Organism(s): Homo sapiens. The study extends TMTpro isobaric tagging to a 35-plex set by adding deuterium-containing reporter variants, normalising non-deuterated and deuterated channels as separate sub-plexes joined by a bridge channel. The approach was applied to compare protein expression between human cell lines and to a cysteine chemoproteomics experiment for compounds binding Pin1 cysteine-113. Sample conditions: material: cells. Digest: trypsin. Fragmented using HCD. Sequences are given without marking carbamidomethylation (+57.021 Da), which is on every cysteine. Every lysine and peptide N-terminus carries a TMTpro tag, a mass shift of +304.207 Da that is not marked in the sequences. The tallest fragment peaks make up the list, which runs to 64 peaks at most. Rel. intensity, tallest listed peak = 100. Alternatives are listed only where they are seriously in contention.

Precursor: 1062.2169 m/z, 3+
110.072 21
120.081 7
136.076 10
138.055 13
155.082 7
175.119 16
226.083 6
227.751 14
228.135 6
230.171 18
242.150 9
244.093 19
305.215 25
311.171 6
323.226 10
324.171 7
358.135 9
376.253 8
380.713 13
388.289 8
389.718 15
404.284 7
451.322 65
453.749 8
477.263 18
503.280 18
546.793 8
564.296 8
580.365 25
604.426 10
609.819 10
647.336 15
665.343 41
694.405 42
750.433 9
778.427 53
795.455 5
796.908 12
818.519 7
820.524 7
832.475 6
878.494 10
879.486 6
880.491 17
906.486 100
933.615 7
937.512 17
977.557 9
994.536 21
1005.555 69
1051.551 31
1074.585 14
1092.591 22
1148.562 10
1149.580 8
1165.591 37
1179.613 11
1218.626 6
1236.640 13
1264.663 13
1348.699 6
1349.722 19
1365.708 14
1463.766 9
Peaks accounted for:
226.083: internal-NE-H2O
228.135: internal-QV
242.150: internal-LQ
244.093: internal-NE
305.215: intact tag
358.135: internal-NEN
451.322: y1
477.263: b2
564.296: b3
580.365: y2
647.336: b4-H2O
665.343: b4
694.405: y3
750.433: a5
778.427: b5
878.494: a6
880.491: y4
906.486: b6
937.512: y5
977.557: a7
994.536: y6
1005.555: b7
1051.551: y7
1074.585: b8-H2O
1092.591: b8
1148.562: y8-NH3
1165.591: y8
1179.613: b9
1218.626: b10-H2O
1236.640: b10
1264.663: y9
1348.699: y10-NH3
1349.722: b11
1365.708: y10
1463.766: b12
Top candidate: GDSTLQVSSGLNENLTVNGGGWNEK, high, 99%
Mods: only the fixed ones
Theoretical neutral mass: 3183.6293 Da
Error: -0.1 ppm
Protein's organism: Homo sapiens